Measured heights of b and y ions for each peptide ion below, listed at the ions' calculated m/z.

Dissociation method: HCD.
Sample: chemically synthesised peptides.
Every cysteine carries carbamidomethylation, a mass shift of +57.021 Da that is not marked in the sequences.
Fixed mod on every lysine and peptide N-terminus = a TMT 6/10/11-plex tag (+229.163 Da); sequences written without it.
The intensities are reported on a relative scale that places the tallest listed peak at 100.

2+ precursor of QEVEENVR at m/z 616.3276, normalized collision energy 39
175.12 100 y1
274.19 12 y2
358.23 41 b1
388.23 37 y3
487.27 52 b2
517.27 38 y4
586.34 49 b3
646.32 12 y5
715.38 60 b4
745.38 27 y6
844.42 51 b5
874.43 29 y7
958.47 54 b6

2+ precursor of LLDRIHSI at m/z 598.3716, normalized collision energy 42
110.07 100 imm(H)
132.10 5 y1
219.13 6 y2
343.25 34 b1
356.19 25 y3
364.24 29 b4(2+)
456.34 15 b2
489.31 22 b6(2+)
532.82 20 b7(2+)
571.37 35 b3
625.38 26 y5
727.47 5 b4
740.40 8 y6
853.49 14 y7

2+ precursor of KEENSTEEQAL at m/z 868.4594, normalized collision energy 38
132.10 9 y1
203.14 5 y2
331.20 2 y3
523.80 15 b5(2+)
574.32 26 b6(2+)
587.43 7 b1
638.84 77 b7(2+)
703.36 100 b8(2+)
716.47 5 b2
767.39 85 b9(2+)
802.91 18 b10(2+)
845.51 5 b3
959.56 7 b4
1046.59 4 b5
1147.64 5 b6
1276.68 10 b7
1405.72 11 b8

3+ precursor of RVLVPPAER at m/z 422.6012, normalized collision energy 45
175.12 97 y1
193.64 100 b1(2+)
236.63 9 y4(2+)
243.17 22 b2(2+)
285.16 3 y5(2+)
299.72 32 b3(2+)
304.16 8 y2
349.25 39 b4(2+)
375.20 15 y3
386.27 33 b1
397.78 21 b5(2+)
446.30 4 b6(2+)
472.25 74 y4
485.34 14 b2
569.30 45 y5
598.42 21 b3
668.37 5 y6
697.49 9 b4
781.46 4 y7
880.53 3 y8

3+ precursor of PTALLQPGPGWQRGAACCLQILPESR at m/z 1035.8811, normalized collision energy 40
175.12 45 y1
262.15 80 y2
327.22 3 b1
391.19 3 y3
428.27 35 b2
488.25 56 y4
499.31 76 b3
601.33 22 y5
612.39 100 b4
714.41 14 y6
725.48 66 b5
815.91 2 y14(2+)
816.46 3 b13(2+)
842.47 11 y7
853.53 66 b6
880.49 4 b15(2+)
916.01 3 b16(2+)
955.56 10 y8
1007.61 8 b8
1050.02 5 y18(2+)
1076.04 6 b18(2+)
1078.53 4 y19(2+)
1115.59 6 y9
1127.05 23 y20(2+)
1132.59 7 b19(2+)
1191.08 7 y21(2+)
1196.61 10 b20(2+)
1247.63 9 y22(2+)
1275.62 6 y10
1304.17 3 y23(2+)
1339.69 3 y24(2+)
1346.66 8 y11
1417.69 5 y12
1466.26 4 b25(2+)
1474.71 36 y13

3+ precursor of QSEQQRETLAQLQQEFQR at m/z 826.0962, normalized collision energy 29
175.12 100 y1
358.23 50 b1
450.25 50 y3
574.30 50 b3
764.90 100 b11(2+)
821.44 100 b12(2+)
835.41 50 y6
885.47 100 b13(2+)
948.49 50 y7
949.50 50 b14(2+)
951.99 50 y15(2+)
1014.02 100 b15(2+)
1060.03 50 y17(2+)
1076.55 50 y8
1147.59 50 y9
1151.58 50 b17(2+)